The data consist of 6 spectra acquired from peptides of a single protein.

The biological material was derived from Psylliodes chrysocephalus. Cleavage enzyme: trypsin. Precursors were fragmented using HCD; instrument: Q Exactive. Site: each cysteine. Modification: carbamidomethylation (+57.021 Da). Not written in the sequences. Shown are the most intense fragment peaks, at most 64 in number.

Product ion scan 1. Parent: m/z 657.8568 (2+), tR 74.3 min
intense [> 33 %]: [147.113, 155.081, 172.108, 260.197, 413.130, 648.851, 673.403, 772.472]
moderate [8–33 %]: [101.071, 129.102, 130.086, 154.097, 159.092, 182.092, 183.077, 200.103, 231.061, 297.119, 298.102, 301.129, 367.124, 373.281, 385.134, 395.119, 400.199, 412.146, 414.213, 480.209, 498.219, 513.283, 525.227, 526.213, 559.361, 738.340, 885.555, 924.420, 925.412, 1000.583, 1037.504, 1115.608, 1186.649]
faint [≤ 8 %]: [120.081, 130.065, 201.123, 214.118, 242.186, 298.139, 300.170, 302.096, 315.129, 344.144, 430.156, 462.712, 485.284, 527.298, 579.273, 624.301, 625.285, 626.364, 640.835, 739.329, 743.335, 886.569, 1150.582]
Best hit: QADDIVNWLLK
Probability: 0.99
Explained peaks: 101.07 [a1]; 129.10 [y1-H2O]; 130.09 [y1-NH3]; 147.11 [y1]; 159.09 [imm(W)]; 172.11 [a2]; 182.09 [b2-H2O]; 183.08 [b2-NH3]; 200.10 [b2]; 214.12 [internal-VN]; 231.06 [internal-DD]; 242.19 [y2-H2O]; 260.20 [y2]; 297.12 [b3-H2O]; 298.10 [b3-NH3]; 300.17 [internal-WL]; 301.13 [internal-NW]; 302.10 [internal-ADD]; 315.13 [b3]; 344.14 [internal-DDI]; 373.28 [y3]; 400.20 [internal-VNW]; 412.15 [b4-H2O]; 413.13 [b4-NH3]; 414.21 [internal-NWL]; 430.16 [b4]; 513.28 [internal-IVNW]; 525.23 [b5-H2O]; 526.21 [b5-NH3]; 527.30 [internal-NWLL]; 559.36 [y4]; 624.30 [b6-H2O]; 625.29 [b6-NH3]; 648.85 [precursor-H2O²⁺]; 673.40 [y5]; 738.34 [b7-H2O]; 739.33 [b7-NH3]; 772.47 [y6]; 885.56 [y7]; 924.42 [b8-H2O]; 925.41 [b8-NH3]; 1000.58 [y8]; 1037.50 [b9-H2O]; 1115.61 [y9]; 1150.58 [b10-H2O]; 1186.65 [y10]

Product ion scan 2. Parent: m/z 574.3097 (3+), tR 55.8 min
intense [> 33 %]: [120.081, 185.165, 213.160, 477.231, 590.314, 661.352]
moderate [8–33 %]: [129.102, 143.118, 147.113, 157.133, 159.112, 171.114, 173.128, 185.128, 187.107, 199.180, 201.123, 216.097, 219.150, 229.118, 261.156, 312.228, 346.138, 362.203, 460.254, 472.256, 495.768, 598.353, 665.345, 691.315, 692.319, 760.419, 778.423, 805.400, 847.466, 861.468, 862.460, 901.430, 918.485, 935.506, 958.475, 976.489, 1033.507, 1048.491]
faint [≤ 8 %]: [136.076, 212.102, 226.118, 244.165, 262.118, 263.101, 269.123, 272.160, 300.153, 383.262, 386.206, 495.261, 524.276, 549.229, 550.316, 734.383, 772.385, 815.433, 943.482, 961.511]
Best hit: VLVATNFDTVALDTNK
Probability: 0.99
Explained peaks: 120.08 [imm(F)]; 129.10 [y1-H2O]; 143.12 [internal-VA-CO]; 147.11 [y1]; 157.13 [internal-AL-CO]; 171.11 [internal-VA]; 173.13 [internal-TV-CO]; 185.13 [internal-AL]; 185.17 [a2]; 201.12 [internal-TV]; 213.16 [b2]; 216.10 [internal-TN]; 229.12 [internal-LD]; 261.16 [y2]; 262.12 [internal-NF]; 263.10 [internal-FD]; 272.16 [internal-VAT]; 300.15 [internal-ALD]; 312.23 [b3]; 362.20 [y3]; 383.26 [b4]; 386.21 [internal-VATN]; 477.23 [y4]; 590.31 [y5]; 598.35 [b6]; 661.35 [y6]; 760.42 [y7]; 861.47 [y8]; 943.48 [b9-H2O]; 958.48 [y9-H2O]; 976.49 [y9]

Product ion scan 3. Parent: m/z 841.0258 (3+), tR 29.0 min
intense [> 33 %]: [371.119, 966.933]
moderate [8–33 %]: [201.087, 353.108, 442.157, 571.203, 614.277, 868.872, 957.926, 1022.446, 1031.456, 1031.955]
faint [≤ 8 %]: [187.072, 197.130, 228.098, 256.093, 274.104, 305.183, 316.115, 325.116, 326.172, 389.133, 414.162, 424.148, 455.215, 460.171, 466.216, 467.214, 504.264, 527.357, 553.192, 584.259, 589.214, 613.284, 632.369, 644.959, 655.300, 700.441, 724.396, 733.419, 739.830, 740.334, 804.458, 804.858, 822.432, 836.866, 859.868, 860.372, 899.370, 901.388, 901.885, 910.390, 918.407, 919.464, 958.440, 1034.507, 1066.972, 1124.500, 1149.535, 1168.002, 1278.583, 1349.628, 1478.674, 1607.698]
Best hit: EGSDAEPVEEEAEDDDATKKDEL
Probability: 0.99
Explained peaks: 187.07 [b2]; 197.13 [internal-PV]; 201.09 [internal-AE]; 256.09 [b3-H2O]; 274.10 [b3]; 316.12 [internal-DAE]; 326.17 [internal-EPV]; 371.12 [b4-H2O]; 389.13 [b4]; 442.16 [b5-H2O]; 455.22 [internal-EPVE]; 460.17 [b5]; 504.26 [y4]; 571.20 [b6-H2O]; 584.26 [internal-PVEEE]; 589.21 [b6]; 632.37 [y5]; 655.30 [internal-PVEEEA]; 733.42 [y6]; 739.83 [y13²⁺]; 740.33 [y13²⁺ M+1]; 804.46 [y7]; 859.87 [y15-H2O²⁺]; 860.37 [y15-NH3²⁺]; 868.87 [y15²⁺]; 918.41 [y16²⁺]; 919.46 [y8]; 957.93 [y17-H2O²⁺]; 958.44 [y17-NH3²⁺]; 966.93 [y17²⁺]; 1022.45 [y18-H2O²⁺]; 1031.46 [y18²⁺]; 1031.96 [y18²⁺ M+1]; 1034.51 [y9]; 1066.97 [y19²⁺]; 1124.50 [y20²⁺]; 1149.54 [y10]; 1168.00 [y21²⁺]; 1278.58 [y11]; 1349.63 [y12]; 1478.67 [y13]; 1607.70 [y14]

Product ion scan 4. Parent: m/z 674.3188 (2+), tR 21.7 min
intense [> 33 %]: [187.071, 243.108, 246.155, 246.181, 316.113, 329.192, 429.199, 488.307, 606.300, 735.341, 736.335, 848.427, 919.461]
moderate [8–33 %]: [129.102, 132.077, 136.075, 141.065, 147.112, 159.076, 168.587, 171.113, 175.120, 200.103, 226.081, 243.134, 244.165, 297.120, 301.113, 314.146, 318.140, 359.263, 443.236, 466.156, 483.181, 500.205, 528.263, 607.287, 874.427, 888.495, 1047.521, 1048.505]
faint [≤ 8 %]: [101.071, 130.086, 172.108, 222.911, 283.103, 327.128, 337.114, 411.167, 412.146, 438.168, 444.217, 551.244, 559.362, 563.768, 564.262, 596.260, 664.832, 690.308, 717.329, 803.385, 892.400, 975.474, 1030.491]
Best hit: GENQAIEYNGPR
Probability: 0.99
Explained peaks: 101.07 [imm(Q)]; 136.08 [imm(Y)]; 159.08 [a2]; 172.11 [internal-QA-CO]; 175.12 [y1]; 187.07 [b2]; 200.10 [internal-QA]; 243.11 [internal-NQ]; 243.13 [internal-IE]; 283.10 [b3-H2O]; 301.11 [b3]; 314.15 [internal-NQA]; 329.19 [y3]; 412.15 [b4-NH3]; 443.24 [y4]; 483.18 [b5-NH3]; 500.21 [b5]; 606.30 [y5]; 717.33 [y6-H2O]; 735.34 [y6]; 848.43 [y7]; 919.46 [y8]; 1030.49 [y9-NH3]; 1047.52 [y9]

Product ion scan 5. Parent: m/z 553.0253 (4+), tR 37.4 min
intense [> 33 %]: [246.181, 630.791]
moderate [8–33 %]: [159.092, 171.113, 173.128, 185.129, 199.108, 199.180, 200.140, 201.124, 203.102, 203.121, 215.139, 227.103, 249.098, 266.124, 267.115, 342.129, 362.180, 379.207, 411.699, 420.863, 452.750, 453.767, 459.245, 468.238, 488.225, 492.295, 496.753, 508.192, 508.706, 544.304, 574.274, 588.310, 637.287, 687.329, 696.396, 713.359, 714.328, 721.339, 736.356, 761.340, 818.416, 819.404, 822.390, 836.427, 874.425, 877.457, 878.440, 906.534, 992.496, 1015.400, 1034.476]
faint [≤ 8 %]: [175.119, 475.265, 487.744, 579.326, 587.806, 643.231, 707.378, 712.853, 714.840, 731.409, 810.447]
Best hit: QHLLSQELPEDWDKEDVK
Probability: 0.99
Explained peaks: 159.09 [imm(W)]; 246.18 [y2]; 249.10 [b2-NH3]; 266.12 [b2]; 342.13 [internal-PED]; 362.18 [b3-NH3]; 379.21 [b3]; 420.86 [y10³⁺]; 475.27 [b8²⁺]; 492.30 [b4]; 579.33 [b5]; 588.31 [b10²⁺]; 630.79 [y10²⁺]; 643.23 [internal-PEDWD]; 687.33 [y11²⁺]; 707.38 [b6]; 818.42 [b7-H2O]; 819.40 [b7-NH3]; 836.43 [b7]; 1034.48 [y8]

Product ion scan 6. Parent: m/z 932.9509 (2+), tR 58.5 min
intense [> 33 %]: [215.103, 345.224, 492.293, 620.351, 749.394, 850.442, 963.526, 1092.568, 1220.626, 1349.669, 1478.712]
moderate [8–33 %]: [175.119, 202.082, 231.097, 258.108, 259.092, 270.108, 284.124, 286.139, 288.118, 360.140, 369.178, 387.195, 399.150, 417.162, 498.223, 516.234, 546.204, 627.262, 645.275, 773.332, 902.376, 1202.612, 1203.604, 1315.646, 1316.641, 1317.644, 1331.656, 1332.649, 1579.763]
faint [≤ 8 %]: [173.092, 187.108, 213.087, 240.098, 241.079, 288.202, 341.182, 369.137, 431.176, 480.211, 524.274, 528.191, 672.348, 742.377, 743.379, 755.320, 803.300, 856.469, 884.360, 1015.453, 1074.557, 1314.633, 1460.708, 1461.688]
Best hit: VDATEEQELTEQFGIR
Probability: 0.99
Explained peaks: 173.09 [internal-AT]; 175.12 [y1]; 187.11 [a2]; 213.09 [internal-TE-H2O]; 215.10 [b2]; 231.10 [internal-TE]; 240.10 [internal-EQ-H2O]; 258.11 [internal-EQ]; 259.09 [internal-EE]; 270.11 [internal-DAT-H2O]; 286.14 [b3]; 288.12 [internal-DAT]; 288.20 [y2]; 345.22 [y3]; 360.14 [internal-TEE]; 369.18 [b4-H2O]; 417.16 [internal-DATE]; 431.18 [internal-ATEE]; 492.29 [y4]; 498.22 [b5-H2O]; 516.23 [b5]; 620.35 [y5]; 627.26 [b6-H2O]; 645.28 [b6]; 749.39 [y6]; 755.32 [b7-H2O]; 773.33 [b7]; 850.44 [y7]; 884.36 [b8-H2O]; 902.38 [b8]; 963.53 [y8]; 1015.45 [b9]; 1074.56 [y9-H2O]; 1092.57 [y9]; 1202.61 [y10-H2O]; 1203.60 [y10-NH3]; 1220.63 [y10]; 1331.66 [y11-H2O]; 1332.65 [y11-NH3]; 1349.67 [y11]; 1460.71 [y12-H2O]; 1461.69 [y12-NH3]; 1478.71 [y12]; 1579.76 [y13]

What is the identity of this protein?
Protein disulfide-isomerase (PSYICH_LOCUS9341, A0A9P0GF67).

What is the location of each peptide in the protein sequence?
VDATEEQELTEQFGIR (85-100), QADDIVNWLLK (121-131), QHLLSQELPEDWDKEDVK (354-371), VLVATNFDTVALDTNK (372-387), GENQAIEYNGPR (450-461), EGSDAEPVEEEAEDDDATKKDEL (476-498).

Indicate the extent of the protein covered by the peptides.
Coverage: 96 of 498 residues, 19%.